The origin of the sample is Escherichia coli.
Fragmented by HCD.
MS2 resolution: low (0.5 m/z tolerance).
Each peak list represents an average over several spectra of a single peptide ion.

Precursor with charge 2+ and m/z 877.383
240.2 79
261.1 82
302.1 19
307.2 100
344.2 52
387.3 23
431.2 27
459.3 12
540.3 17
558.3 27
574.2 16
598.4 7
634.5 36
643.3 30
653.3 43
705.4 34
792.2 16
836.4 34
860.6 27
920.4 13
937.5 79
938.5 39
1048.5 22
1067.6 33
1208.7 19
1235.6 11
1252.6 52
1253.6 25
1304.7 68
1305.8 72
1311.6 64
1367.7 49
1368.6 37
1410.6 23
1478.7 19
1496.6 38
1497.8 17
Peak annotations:
261.1 → y2+
705.4 → y6+
836.4 → y7+
937.5 → y8+
1252.6 → y10+
1367.7 → y11+
1496.6 → y12+
387.3 → b4+
459.3 → y4-H2O+
574.2 → y5-H2O+
920.4 → y8-NH3+
1048.5 → y9-H2O+
1235.6 → y10-NH3+
1478.7 → y12-H2O+
240.2 → b3-H2O+
938.5 → y8+ 13C
1253.6 → y10+ 13C
1368.6 → y11+ 13C
1497.8 → y12+ 13C
ID: ASVEDWETMIDTN[Deamidated]NK [0.70]; else ASVEDWETMIDTNN[Deamidated]K [0.25]
Species: Escherichia coli